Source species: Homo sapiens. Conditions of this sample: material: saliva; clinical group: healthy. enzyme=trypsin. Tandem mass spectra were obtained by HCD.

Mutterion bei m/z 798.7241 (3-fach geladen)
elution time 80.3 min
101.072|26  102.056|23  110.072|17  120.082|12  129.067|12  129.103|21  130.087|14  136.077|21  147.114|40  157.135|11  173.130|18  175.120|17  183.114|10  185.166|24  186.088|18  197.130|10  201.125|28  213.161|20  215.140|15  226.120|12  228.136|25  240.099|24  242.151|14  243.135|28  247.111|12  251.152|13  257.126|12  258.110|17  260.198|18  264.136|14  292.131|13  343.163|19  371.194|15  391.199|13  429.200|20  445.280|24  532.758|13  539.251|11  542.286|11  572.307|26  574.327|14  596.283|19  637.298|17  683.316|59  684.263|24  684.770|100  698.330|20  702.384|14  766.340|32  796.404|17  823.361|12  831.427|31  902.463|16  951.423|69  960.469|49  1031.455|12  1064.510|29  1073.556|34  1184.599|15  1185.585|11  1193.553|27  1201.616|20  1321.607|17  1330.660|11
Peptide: HLEQQ[Deamidated]EGQLEQLEEQEGQLK
Confidence: about even
Other candidates: HLEQ[Deamidated]QEGQLEQLEEQEGQLK - about even
From protein: Involucrin (IVL, P07476); Protein's organism: Homo sapiens; Measured neutral mass: 2393.150 Da
Peak labels (best match):
101.072 → immonium Q
102.056 → immonium E
110.072 → immonium H
129.103 → y1-18
130.087 → y1-17
147.114 → y1
251.152 → b2
260.198 → y2
371.194 → internal-LEQ
445.280 → y4
532.758 → b9(2+)
574.327 → y5
637.298 → b5
702.384 → y6
766.340 → b6
823.361 → b7
831.427 → y7
951.423 → b8
960.469 → y8
1064.510 → b9
1073.556 → y9
1193.553 → b10
1201.616 → y10
1321.607 → b11
1330.660 → y11